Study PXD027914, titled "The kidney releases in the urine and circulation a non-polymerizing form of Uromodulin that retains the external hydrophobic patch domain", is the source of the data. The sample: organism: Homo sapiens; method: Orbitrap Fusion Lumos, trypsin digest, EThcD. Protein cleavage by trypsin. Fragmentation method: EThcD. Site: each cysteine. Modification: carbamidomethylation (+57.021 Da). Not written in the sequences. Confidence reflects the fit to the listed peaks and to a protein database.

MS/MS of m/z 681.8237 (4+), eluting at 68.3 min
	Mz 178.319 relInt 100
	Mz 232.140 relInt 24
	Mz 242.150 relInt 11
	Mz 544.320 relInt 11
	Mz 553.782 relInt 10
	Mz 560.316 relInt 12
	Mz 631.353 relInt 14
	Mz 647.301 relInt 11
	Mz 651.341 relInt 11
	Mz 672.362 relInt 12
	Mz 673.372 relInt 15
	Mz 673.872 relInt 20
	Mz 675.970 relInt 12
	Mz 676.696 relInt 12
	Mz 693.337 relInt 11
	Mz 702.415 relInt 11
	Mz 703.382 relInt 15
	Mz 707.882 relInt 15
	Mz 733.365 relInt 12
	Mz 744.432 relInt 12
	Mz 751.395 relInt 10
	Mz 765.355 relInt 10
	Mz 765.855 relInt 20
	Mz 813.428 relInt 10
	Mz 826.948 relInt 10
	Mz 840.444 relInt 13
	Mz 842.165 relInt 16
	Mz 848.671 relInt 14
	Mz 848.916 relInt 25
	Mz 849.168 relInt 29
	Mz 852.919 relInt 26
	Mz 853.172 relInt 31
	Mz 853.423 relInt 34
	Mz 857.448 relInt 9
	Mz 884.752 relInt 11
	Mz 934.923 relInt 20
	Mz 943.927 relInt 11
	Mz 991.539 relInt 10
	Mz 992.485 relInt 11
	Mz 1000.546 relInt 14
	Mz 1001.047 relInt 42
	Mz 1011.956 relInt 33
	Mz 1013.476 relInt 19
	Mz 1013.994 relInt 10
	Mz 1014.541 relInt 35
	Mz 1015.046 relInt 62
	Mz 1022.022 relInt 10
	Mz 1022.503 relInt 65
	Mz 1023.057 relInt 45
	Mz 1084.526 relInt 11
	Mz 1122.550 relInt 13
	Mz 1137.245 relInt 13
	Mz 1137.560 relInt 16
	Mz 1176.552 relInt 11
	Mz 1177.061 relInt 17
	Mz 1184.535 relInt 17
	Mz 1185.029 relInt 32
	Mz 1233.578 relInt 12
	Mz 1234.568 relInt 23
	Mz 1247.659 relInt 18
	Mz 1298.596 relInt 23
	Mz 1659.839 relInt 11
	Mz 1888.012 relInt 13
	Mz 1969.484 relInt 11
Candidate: IQVMVDHANNGEHYDQLIAADNEK
Confidence: 90%
PTMs: none
Calculated mass: 2723.2609 Da
Mass error: +1.7 ppm
Backbone bonds with an ion: 10 of 23
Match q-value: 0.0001
Precursor neutral mass: 2723.266 Da
Labelled peaks: 242.150 (b2), 647.301 (y6), 693.337 (b18+++), 703.382 (c6), 765.355 (z13++), 840.444 (c7), 857.448 (z8), 934.923 (c16++), 1011.956 (z18++), 1122.550 (b10), 1176.552 (c21++), 1177.061 (c21++ M+1), 1184.535 (z21++), 1185.029 (z21++ M+1), 1233.578 (c22++)